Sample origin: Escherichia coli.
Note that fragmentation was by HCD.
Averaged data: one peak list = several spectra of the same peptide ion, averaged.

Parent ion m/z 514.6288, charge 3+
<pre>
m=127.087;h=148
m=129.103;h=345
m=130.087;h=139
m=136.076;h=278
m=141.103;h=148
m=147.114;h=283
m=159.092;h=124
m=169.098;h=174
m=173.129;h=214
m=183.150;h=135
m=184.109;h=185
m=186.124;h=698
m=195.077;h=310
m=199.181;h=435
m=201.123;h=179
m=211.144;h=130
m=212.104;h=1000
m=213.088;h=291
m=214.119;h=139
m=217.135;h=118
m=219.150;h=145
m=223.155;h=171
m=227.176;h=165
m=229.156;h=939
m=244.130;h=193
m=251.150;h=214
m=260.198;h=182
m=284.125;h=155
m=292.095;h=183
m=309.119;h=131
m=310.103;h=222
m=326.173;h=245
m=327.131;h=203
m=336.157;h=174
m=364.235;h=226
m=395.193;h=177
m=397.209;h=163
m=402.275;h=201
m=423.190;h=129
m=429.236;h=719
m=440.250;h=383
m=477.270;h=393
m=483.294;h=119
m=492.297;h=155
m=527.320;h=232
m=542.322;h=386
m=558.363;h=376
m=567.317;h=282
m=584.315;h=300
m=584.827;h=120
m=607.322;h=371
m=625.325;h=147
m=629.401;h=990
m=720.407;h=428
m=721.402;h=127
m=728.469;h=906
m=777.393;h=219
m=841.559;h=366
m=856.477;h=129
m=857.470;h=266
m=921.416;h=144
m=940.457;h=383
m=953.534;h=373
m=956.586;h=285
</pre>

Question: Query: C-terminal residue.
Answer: Residue: lysine (K).

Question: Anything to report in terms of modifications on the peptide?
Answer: Yes, it bears oxidation on M1.

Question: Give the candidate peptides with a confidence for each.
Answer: M(ox)VKNPDIVAGVAALK [98%]

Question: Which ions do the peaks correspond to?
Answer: y1 +K (147.11) | y2 +L (260.20) | y4 +AA (402.28) | y6 +GV (558.36) | y7 +A (629.40) | y8 +V (728.47) | y9 +I (841.56) | y10 +D (956.59) | y11(2+) +P (527.32) | y1-H2O (129.10) | y1-NH3 (130.09) | PDI internal (326.17) | NPD internal (327.13)

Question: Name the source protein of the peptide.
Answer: Coenzyme A biosynthesis bifunctional protein CoaBC (coaBC, P0ABQ0), residues 304 to 318.

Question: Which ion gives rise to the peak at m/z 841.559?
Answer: m/z 841.559: y9, the last 9 residues (IVAGVAALK), charge 1+.